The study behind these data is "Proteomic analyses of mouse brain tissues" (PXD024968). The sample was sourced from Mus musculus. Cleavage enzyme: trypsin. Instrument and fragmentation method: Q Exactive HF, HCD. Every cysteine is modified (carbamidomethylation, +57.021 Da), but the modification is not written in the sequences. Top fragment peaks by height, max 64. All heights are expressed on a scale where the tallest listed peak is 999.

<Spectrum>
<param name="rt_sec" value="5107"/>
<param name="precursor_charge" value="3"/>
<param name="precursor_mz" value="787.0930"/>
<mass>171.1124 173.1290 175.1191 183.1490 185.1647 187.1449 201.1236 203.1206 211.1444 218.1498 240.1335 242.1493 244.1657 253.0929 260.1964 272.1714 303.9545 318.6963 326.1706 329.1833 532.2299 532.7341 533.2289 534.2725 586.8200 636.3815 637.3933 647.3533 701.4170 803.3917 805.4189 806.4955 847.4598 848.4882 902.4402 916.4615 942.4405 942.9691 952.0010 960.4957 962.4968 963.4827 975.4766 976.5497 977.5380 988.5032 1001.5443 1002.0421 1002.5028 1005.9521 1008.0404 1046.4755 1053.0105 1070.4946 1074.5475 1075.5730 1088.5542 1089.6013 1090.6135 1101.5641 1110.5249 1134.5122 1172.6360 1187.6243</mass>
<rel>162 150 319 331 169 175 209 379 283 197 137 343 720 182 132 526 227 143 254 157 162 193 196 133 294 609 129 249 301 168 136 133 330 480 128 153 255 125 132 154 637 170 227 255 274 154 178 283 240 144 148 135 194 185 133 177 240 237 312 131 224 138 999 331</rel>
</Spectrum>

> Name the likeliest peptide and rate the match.
- LSAIM(ox)EKGELVPLDTVLDMLR, near certain

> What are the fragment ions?
y1 = 175.1191 | y4 = 534.2725 | y5 = 647.3533 | y7 = 847.4598 | y8 = 962.4968 | y9 = 1075.5730 | y10 = 1172.6360 | y10(2+) = 586.8200 | b2 = 201.1236 | b9 = 975.4766 | b10 = 1088.5542 | b11 = 1187.6243 | a2 = 173.1290 | a3 = 244.1657 | internal PLD = 326.1706

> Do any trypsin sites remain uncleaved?
After K7; 1 in total.

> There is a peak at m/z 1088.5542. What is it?
At m/z 1088.5542: b10, corresponding to the first 10 residues (LSAIMEKGEL), charge 1+.